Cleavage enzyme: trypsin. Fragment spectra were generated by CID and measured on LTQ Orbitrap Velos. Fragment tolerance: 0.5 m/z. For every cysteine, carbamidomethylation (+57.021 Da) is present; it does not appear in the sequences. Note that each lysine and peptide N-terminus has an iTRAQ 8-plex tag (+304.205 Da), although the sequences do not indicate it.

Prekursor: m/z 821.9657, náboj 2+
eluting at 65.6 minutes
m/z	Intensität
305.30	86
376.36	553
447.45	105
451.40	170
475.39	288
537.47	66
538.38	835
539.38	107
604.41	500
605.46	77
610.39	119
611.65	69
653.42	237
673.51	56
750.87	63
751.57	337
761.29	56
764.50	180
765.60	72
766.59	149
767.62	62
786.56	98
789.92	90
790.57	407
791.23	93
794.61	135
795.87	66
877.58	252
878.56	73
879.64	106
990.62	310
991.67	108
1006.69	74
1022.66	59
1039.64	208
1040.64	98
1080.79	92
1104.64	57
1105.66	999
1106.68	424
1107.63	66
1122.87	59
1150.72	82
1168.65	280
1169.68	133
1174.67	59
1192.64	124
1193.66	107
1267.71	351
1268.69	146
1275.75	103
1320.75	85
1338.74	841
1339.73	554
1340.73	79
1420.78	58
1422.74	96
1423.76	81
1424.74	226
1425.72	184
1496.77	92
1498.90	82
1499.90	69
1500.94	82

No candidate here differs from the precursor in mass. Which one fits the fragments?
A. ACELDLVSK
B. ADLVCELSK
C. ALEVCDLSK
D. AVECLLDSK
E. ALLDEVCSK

The peptide is AVECLLDSK (D).

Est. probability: 0.99
Peak labels: b1 = 376.36, a2 = 447.45, y1 = 451.40, b2 = 475.39, y2 = 538.38, y2 isotope = 539.38, b3 = 604.41, b3 isotope = 605.46, y3 = 653.42, b4 = 764.50, b4 isotope = 765.60, y4 = 766.59, y4 isotope = 767.62, b5 = 877.58, b5 isotope = 878.56, y5 = 879.64, b6 = 990.62, b6 isotope = 991.67, y6-NH3 = 1022.66, y6 = 1039.64, y6 isotope = 1040.64, b7 = 1105.66, b7 isotope = 1106.68, y7-H2O = 1150.72, y7 = 1168.65, y7 isotope = 1169.68, b8-H2O = 1174.67, b8 = 1192.64, b8 isotope = 1193.66, y8 = 1267.71, y8 isotope = 1268.69